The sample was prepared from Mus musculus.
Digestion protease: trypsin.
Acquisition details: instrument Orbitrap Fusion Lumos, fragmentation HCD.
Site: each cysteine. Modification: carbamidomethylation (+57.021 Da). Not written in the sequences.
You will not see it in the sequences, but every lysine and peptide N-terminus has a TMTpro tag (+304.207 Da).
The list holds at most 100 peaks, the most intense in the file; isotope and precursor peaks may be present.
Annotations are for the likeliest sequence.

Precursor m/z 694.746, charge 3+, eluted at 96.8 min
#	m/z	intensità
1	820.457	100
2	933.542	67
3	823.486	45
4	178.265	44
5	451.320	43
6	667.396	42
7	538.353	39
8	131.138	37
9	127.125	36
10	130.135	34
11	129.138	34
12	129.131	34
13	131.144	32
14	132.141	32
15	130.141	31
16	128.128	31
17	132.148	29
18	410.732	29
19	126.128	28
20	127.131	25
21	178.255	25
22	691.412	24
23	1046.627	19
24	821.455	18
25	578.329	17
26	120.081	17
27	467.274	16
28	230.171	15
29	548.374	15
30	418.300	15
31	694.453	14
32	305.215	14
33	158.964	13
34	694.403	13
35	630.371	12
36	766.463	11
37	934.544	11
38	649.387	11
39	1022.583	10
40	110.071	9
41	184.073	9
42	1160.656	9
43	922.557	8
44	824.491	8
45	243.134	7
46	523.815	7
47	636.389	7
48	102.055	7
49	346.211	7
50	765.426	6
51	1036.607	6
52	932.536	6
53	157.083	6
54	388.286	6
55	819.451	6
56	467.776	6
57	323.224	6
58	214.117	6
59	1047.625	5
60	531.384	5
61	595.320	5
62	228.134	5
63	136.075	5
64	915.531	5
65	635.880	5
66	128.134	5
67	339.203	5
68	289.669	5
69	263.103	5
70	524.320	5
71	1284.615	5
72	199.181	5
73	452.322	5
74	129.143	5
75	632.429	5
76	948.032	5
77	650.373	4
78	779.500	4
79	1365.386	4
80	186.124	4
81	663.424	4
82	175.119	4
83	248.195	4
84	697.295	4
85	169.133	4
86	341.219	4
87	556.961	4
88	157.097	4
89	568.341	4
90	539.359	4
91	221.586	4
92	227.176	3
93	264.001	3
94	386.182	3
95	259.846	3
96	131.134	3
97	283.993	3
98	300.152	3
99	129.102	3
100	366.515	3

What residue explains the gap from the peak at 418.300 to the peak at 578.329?
The gap is 160.029, which matches cysteine (C) with carbamidomethylation, residue mass 160.031.

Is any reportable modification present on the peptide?
No, none.

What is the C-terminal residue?
Lysine (K).

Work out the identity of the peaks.
ion	m/z
immonium E	102.055
reporter ion	126.128
reporter ion	127.125
reporter ion	127.131
reporter ion	128.128
reporter ion	128.134
int VG-CO	129.102
reporter ion	129.131
reporter ion	129.138
reporter ion	129.143
reporter ion	130.135
reporter ion	130.141
reporter ion	131.134
reporter ion	131.138
reporter ion	131.144
reporter ion	132.141
reporter ion	132.148
int VG	157.097
int NV-CO	186.124
int LL-CO	199.181
int NV	214.117
int LL	227.176
int LN	228.134
int LE	243.134
whole tag	305.215
int LLN	341.219
b1	418.300
y1	451.320
y1 13C	452.322
y2	538.353
y2 13C	539.359
b2	578.329
y3-H2O	649.387
y3-NH3	650.373
a3	663.424
y3	667.396
b3	691.412
y4	766.463
b4	820.457
b4 13C	821.455
y5	823.486
y5 13C	824.491
b5-H2O	915.531
y6	922.557
b5	933.542
b5 13C	934.544
y7	1036.607
b6	1046.627
b6 13C	1047.625

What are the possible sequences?
LCLELLNVGVESK
Reliability: high

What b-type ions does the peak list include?
b1, b2, b3, b4, b5 and b6.

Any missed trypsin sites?
No missed sites.